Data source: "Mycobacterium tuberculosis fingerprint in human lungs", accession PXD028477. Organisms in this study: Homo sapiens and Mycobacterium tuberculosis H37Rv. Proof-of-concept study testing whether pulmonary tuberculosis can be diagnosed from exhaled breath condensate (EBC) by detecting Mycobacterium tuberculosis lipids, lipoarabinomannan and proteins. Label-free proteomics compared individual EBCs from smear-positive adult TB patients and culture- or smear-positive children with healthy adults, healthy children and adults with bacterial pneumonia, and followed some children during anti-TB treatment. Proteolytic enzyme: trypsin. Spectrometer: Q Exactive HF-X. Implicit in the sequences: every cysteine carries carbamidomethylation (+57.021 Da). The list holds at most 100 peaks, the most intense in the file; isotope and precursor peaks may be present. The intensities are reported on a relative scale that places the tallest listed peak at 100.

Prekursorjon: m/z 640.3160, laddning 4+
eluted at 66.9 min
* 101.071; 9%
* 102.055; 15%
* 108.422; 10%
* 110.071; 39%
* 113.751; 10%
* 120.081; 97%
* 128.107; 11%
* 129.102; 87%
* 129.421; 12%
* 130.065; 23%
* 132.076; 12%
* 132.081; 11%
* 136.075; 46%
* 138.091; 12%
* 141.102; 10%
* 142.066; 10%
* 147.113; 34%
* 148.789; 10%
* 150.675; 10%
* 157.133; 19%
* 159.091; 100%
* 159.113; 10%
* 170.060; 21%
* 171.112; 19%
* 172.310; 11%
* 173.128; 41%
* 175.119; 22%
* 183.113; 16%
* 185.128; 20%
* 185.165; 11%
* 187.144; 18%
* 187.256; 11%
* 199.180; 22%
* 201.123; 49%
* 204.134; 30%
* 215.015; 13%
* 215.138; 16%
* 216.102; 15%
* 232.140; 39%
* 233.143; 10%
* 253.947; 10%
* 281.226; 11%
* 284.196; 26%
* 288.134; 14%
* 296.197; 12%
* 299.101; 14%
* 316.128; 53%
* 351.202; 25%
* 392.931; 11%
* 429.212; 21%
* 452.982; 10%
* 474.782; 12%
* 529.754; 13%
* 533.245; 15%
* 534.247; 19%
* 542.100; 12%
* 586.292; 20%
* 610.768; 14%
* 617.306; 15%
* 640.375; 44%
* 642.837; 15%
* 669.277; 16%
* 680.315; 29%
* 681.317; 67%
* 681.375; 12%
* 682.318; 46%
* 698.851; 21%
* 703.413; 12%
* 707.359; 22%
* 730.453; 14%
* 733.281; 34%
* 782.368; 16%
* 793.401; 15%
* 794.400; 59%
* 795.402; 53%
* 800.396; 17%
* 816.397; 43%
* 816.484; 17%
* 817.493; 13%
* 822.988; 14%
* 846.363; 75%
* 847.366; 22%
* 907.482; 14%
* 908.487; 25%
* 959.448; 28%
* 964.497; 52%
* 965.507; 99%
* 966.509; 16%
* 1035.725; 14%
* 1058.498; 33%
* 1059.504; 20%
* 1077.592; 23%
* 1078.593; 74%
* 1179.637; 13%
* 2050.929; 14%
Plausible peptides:
  [Formyl]-SMGGKEDLIWELLNQAQEHFGK 65%
  S[Formyl]MGGKEDLIWELLNQAQEHFGK 15%
The site of the modification is ambiguous.
Precursor neutral mass: 2557.235 Da
Explained peaks, taking the likeliest candidate: 101.07 imm(Q), 102.06 imm(E), 110.07 imm(H), 120.08 imm(F), 129.10 y(1)-18, 147.11 y(1), 159.09 imm(W), 204.13 y(2), 351.20 y(3), 429.21 internal-IWE, 529.75 y(9)(2+), 586.29 y(10)(2+), 617.31 y(5), 642.84 y(11)(2+), 698.85 y(12)-17(2+), 707.36 y(12)(2+), 733.28 b(7), 800.40 y(13)(2+), 816.40 y(7), 846.36 b(8), 847.37 b(8) iso1, 959.45 b(9), 1058.50 y(9), 1059.50 y(9) iso1